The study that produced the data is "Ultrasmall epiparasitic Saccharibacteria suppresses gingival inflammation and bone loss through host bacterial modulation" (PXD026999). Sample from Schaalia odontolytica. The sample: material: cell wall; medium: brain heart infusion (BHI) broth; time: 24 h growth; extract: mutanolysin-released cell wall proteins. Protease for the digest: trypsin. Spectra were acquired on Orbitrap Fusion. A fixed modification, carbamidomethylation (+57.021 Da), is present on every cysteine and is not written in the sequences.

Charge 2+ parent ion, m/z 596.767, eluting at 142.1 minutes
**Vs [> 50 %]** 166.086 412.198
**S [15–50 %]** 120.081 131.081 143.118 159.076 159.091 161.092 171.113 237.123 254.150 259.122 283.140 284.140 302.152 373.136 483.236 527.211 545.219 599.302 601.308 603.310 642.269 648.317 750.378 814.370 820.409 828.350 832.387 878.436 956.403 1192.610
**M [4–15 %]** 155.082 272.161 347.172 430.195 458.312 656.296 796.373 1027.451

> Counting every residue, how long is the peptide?
The peptide is 10 residues long.

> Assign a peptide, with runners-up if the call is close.
ATQEDPWQAF
Reliability: very high

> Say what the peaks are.
166.086 (y(1) +F); 237.123 (y(2) +A); 648.317 (y(5) +PWQ); 430.195 (b(4)); 545.219 (b(5) +D); 642.269 (b(6) +P); 828.350 (b(7) +W); 956.403 (b(8) +Q); 1027.451 (b(9) +A); 347.172 (y(3)-H2O); 155.082 (b(2)-H2O); 283.140 (b(3)-H2O); 527.211 (b(5)-H2O); 284.140 (int(PW)); 373.136 (int(QED)); 412.198 (int(PWQ)); 483.236 (int(PWQA)); 120.081 (imm(F)); 159.091 (imm(W))

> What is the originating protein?
Small ribosomal subunit protein bS1 (rpsA, A0A0V8RR48), residues 275 to 284 (shared; other genes: 1).

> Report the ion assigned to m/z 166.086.
The peak at m/z 166.086 comes from y(1), that is, the last residue (F), charge 1+.

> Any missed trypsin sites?
None present.

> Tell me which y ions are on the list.
y1, y2 and y5.